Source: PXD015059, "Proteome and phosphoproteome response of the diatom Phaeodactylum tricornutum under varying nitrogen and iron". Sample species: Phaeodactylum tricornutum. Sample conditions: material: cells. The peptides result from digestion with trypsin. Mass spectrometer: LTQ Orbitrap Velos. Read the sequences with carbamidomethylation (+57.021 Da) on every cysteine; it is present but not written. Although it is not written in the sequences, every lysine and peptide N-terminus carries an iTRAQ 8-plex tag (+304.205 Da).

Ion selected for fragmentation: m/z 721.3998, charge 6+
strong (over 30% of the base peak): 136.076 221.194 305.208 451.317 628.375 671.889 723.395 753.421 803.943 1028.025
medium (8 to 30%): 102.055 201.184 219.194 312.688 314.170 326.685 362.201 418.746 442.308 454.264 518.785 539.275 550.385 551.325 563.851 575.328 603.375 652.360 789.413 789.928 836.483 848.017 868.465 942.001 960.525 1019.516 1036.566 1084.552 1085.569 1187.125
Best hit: M[+15.9949]SLAIAEILKQEGFIGDFETYSENEKK, 0.99
Mods: oxidation on M1; Molecular formula: C166[13C]28H312N44[15N]4O59S; Monoisotopic mass: 4322.3431 Da; Share of listed intensity explained: 67%; Backbone bonds with an ion: 17 of 26; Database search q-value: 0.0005; Source protein: Small ribosomal subunit protein uS8c (rps8, A0T0J2); Taxon: Phaeodactylum tricornutum; Precursor neutral mass: 4322.355 Da; Order not shown by the fragments: M1-S2, A6-E7, I8-K10, Q11-F14, G16-D17, N24-E25
Marked peaks:
m/z 671.889: y6^2
m/z 723.395: b4
m/z 451.317: y1
m/z 803.943: y8^2
m/z 753.421: y7^2
m/z 1028.025: y12^2
m/z 136.076: imm(Y)
m/z 628.375: y5^2
m/z 563.851: y4^2
m/z 1036.566: b7
m/z 836.483: b5
m/z 868.465: y9^2
m/z 442.308: y2^2
m/z 539.275: b2
m/z 848.017: b10^2
m/z 652.360: b3
m/z 1019.516: y12-17^2
m/z 942.001: y10^2
m/z 1084.552: y13^2
m/z 102.055: imm(E)
m/z 314.170: IAE internal